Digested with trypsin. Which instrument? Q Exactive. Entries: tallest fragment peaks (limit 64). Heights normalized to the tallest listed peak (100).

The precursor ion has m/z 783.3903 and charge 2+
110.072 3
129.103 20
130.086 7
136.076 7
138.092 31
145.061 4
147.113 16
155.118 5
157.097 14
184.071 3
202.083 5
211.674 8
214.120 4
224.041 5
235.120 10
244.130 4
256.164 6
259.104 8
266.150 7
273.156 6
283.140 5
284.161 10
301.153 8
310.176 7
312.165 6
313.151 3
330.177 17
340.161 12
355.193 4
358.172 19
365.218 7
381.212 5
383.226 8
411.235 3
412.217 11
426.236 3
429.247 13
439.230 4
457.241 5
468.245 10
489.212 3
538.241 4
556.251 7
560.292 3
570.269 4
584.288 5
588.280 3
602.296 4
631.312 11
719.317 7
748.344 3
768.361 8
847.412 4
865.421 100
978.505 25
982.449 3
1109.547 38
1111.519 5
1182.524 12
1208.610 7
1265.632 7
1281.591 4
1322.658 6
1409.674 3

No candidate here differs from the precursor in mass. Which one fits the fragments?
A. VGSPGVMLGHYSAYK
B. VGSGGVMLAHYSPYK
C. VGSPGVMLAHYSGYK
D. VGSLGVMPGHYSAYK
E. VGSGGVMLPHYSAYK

E. The b and y ion matches total 10 for A, 15 for B, 6 for C, 10 for D and 18 for E.

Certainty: firm
Annotation:
110.07,H immonium
129.10,a2
130.09,y1-NH3
136.08,Y immonium
145.06,internal GS
147.11,y1
157.10,b2
184.07,internal GSG-H2O
202.08,internal GSG
214.12,internal GGV
235.12,internal PH
244.13,b3
259.10,internal GSGG
273.16,a4
283.14,b4-H2O
301.15,b4
310.18,y2
330.18,a5
340.16,b5-H2O
358.17,b5
381.21,y3
429.25,a6
439.23,b6-H2O
457.24,b6
468.25,y4
556.25,internal PHYSA
570.27,b7-H2O
584.29,b12-H2O++
588.28,b7
631.31,y5
719.32,internal PHYSAY
768.36,y6
847.41,y7-H2O
865.42,y7
978.51,y8
1109.55,y9
1208.61,y10
1265.63,y11
1322.66,y12